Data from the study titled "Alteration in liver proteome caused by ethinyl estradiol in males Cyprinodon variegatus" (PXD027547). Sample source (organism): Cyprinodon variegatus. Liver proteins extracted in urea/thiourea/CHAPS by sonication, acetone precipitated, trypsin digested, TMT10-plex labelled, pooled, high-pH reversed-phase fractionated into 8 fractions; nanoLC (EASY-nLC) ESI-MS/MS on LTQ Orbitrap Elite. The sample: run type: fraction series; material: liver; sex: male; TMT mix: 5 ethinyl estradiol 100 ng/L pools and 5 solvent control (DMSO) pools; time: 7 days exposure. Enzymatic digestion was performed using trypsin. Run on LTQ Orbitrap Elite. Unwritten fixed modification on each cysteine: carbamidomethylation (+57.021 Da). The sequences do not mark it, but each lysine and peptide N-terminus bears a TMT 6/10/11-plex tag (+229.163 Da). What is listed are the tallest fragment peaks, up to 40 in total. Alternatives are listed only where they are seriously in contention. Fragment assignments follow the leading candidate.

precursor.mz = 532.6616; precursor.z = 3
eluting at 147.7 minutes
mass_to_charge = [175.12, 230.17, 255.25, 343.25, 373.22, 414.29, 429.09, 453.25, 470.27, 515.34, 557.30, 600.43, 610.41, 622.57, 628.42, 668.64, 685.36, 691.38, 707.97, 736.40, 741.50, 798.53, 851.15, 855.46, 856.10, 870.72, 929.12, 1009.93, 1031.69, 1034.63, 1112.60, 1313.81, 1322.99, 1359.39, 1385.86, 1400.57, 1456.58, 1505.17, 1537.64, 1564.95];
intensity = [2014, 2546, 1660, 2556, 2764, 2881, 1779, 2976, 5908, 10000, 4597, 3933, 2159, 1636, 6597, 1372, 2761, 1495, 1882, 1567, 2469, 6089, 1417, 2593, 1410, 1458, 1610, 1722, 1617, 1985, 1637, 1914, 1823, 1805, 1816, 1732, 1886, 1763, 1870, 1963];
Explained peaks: 175.12 is y1 | 373.22 is y3 | 470.27 is y4 | 557.30 is y5 | 685.36 is y6 | 855.46 is y8 | 343.25 is b1 | 414.29 is b2 | 515.34 is b3 | 628.42 is b4 | 741.50 is b5 | 798.53 is b6 | 453.25 is y4-NH3 | 610.41 is b4-H2O | 600.43 is a4 | 230.17 is cleaved tag
ID: LATLLGLQSPPTR
Estimated confidence: firm, 99%
Formula: C69[13C]4H127N18[15N]O20
Error: +1.3 ppm
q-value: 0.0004